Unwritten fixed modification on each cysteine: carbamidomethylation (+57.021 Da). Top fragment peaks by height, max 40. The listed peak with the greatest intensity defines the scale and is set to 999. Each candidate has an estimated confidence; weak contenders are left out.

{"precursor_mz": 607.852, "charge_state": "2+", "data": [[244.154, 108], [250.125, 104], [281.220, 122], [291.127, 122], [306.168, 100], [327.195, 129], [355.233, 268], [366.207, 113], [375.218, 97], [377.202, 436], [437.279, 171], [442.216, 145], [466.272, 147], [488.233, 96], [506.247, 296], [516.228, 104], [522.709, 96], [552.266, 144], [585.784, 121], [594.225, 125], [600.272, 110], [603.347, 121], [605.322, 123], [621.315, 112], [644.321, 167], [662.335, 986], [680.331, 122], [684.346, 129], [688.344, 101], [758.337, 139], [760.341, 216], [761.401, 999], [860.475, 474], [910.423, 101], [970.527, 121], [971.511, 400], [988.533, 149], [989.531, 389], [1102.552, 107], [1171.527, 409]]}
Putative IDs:
1. LIQVVGVETEK, 99%
Modifications: none | Formula: C54H95N13O18 | Monoisotopic mass: 1213.6918 Da | Bond coverage: 7 of 10 | From protein: Dynein axonemal heavy chain 17 (Dnah17, Q69Z23) | Neutral mass: 1213.689 Da | Stretches of unproven order: T9-K11
Labelled peaks: 355.233 = b3, 377.202 = y3, 437.279 = b4-17, 488.233 = y4-18, 506.247 = y4, 605.322 = y5, 644.321 = y6-18, 662.335 = y6, 761.401 = y7, 860.475 = y8, 970.527 = y9-18, 971.511 = y9-17, 988.533 = y9

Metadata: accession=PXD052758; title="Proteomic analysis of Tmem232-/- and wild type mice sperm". organism=Mus musculus. The sample: material: sperm from caudal epididymis; time: 8 weeks old; multiplexed genotypes: Tmem232 knockout and wild type. Enzyme used for proteolysis: trypsin. Acquired on timsTOF Pro. Fragment m/z values are singly charged equivalents where a charge could be assigned, and as recorded otherwise.